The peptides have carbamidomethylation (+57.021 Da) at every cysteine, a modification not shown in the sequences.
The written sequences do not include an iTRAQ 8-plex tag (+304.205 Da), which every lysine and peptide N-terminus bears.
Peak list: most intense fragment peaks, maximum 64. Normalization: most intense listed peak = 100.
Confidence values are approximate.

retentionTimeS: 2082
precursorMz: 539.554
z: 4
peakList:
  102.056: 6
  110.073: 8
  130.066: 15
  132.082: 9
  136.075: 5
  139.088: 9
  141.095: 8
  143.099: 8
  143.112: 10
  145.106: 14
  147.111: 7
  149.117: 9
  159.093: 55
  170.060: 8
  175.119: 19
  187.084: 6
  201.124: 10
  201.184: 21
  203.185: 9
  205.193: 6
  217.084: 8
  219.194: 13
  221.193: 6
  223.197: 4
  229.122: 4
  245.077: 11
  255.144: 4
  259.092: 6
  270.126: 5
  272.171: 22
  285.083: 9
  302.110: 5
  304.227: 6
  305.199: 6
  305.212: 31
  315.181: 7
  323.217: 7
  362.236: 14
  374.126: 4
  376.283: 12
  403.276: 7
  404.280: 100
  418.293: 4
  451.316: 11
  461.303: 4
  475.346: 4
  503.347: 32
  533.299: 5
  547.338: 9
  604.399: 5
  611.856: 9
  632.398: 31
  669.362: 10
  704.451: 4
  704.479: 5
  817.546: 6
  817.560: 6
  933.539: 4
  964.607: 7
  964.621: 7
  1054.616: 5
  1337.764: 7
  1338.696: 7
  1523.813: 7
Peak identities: 102.056 is imm. E; 159.093 is imm. W; 175.119 is y1+; 245.077 is internal DE; 255.144 is y2-NH3+; 259.092 is internal EE; 272.171 is y2+; 302.110 is internal WD; 305.212 is cleaved tag; 376.283 is a1+; 404.280 is b1+; 475.346 is a2+; 503.347 is b2+; 547.338 is y6++; 604.399 is a3+; 611.856 is y7++; 632.398 is b3+; 669.362 is y8++; 704.479 is y3+; 817.560 is y4+; 964.621 is y5+; 1523.813 is y9+
Putative peptide: VVEWDEEFLKPR
Confidence in the match: 0.99
Matched intensity: 55% | Bonds covered: 11 of 11 | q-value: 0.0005 | Protein match: Ig-like domain-containing protein (IGSF3, A0ABI8A3X5) | Position in protein: 989-1000 | Organism: Felis catus | Observed mass: 2154.187 Da | Order not shown by the fragments: none

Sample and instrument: The analysed material came from Felis catus. Experimental condition: time: 7 days post-infection. Enzymatic digestion was performed using trypsin. For these measurements the instrument was TripleTOF 5600.